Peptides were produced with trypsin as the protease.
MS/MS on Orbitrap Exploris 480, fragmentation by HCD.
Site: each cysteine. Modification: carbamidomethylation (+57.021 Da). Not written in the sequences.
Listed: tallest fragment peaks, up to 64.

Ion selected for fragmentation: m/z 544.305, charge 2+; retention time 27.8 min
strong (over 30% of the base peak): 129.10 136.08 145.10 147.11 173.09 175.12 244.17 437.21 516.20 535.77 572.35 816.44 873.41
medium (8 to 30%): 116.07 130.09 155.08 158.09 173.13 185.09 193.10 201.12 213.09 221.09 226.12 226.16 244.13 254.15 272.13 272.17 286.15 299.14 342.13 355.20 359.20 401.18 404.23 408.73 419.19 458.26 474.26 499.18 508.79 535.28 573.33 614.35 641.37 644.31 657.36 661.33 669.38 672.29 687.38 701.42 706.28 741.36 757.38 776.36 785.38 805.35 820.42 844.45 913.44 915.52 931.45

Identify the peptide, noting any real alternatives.
ATVDKVTEPK - very strong, 99%

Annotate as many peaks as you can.
129.10 y1-H2O
130.09 y1-NH3
145.10 a2
147.11 y1
155.08 b2-H2O
173.09 b2
226.16 y2-H2O
244.17 y2
254.15 b3-H2O
355.20 y3-H2O
408.73 y7^2+
458.26 y8^2+
474.26 y4
508.79 y9^2+
614.35 b6
701.42 y6
816.44 y7
844.45 b8
915.52 y8